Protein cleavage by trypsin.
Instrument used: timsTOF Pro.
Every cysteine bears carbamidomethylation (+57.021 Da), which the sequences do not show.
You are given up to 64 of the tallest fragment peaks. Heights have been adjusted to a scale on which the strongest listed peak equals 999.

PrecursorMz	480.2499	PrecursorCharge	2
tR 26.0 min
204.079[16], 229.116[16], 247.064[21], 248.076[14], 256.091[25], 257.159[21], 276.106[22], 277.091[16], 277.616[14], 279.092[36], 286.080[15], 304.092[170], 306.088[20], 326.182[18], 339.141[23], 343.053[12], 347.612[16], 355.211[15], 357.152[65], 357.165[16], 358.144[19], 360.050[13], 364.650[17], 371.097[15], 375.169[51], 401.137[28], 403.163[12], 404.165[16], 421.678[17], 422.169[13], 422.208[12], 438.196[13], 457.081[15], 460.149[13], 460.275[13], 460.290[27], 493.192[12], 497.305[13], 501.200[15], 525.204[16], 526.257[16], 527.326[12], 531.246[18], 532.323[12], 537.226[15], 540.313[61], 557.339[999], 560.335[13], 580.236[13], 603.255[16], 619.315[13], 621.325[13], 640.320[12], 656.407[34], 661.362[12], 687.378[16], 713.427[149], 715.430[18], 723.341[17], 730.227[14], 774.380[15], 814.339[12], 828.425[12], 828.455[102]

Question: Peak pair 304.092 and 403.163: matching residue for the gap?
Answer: The spacing of 99.071 matches valine (V), whose residue mass is 99.068.

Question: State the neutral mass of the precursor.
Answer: Applying (m/z − 1.00728) × 2 yields 958.485 Da.

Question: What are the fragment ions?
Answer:
460.290,y_4
557.339,y_5 +P
656.407,y_6 +V
713.427,y_7 +G
828.455,y_8 +D
304.092,b_3 +MDG
403.163,b_4 +V
257.159,y_2-17
540.313,y_5-17
375.169,a_4

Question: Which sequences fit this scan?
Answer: {"MDGVPVSVR": 0.99}

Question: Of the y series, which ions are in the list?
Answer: y4, y5, y6, y7 and y8.

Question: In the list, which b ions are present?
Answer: b3 and b4.

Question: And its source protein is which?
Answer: AtzE family amidohydrolase (CCNA_02696, A0A0H3CAH9), residues 390 to 398.

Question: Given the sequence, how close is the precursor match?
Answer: The theoretical value, m/z 480.2526, yields a relative error of -5.6 ppm.